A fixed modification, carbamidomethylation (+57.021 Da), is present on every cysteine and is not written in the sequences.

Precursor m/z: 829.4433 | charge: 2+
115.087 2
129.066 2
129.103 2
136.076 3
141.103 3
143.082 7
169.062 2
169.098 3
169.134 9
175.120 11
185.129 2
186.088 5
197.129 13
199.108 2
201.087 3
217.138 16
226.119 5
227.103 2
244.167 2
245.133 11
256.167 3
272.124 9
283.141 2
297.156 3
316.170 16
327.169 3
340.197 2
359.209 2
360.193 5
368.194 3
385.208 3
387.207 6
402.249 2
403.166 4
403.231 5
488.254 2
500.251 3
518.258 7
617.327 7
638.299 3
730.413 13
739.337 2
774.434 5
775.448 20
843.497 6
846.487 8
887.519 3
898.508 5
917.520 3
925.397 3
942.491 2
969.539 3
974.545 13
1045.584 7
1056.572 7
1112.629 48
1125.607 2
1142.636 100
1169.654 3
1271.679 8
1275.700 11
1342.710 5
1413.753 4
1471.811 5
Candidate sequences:
1. MIAAEPAGAAPFTAALR (99%)
PTMs: none
Calculated mass: 1656.8658 Da
Mass error: +3.8 ppm
Intensity explained: 59%
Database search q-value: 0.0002
Source protein: Threonine synthase (thrC1, A0ABY3YSP5)
Species: Streptomyces rimosus
Observed mass: 1656.872 Da
Order not shown by the fragments: M1-I2, P11-L16
Ion assignments:
* 175.120 = y1
* 775.448 = y7
* 846.487 = y8
* 917.520 = y9
* 974.545 = y10
* 1045.584 = y11
* 1142.636 = y12
* 1271.679 = y13
* 1342.710 = y14
* 1413.753 = y15
* 245.133 = b2
* 316.170 = b3
* 387.207 = b4
* 1125.607 = y12-NH3
* 217.138 = a2
* 115.087 = int. AA-CO
* 129.066 = int. AG
* 141.103 = int. PA-CO
* 143.082 = int. AA
* 169.098 = int. PA
* 185.129 = int. IA
* 199.108 = int. EP-CO
* 201.087 = int. AE
* 226.119 = int. PAG
* 227.103 = int. EP
* 256.167 = int. IAA
* 272.124 = int. AAE
* 297.156 = int. PAGA
* 368.194 = int. PAGAA
* 385.208 = int. IAAE
* 488.254 = int. PFTAA

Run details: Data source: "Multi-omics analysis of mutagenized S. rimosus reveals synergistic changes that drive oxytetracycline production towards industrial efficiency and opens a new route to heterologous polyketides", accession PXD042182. This sample is of Streptomyces rimosus subsp. rimosus origin. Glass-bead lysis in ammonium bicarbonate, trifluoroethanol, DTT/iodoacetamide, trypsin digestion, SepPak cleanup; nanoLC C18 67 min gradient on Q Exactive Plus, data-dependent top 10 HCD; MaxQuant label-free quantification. Conditions of this sample: material: cells. Enzymatic digestion was performed using trypsin. Processing: isotope clusters collapsed and converted to charge 1; other peaks left as measured.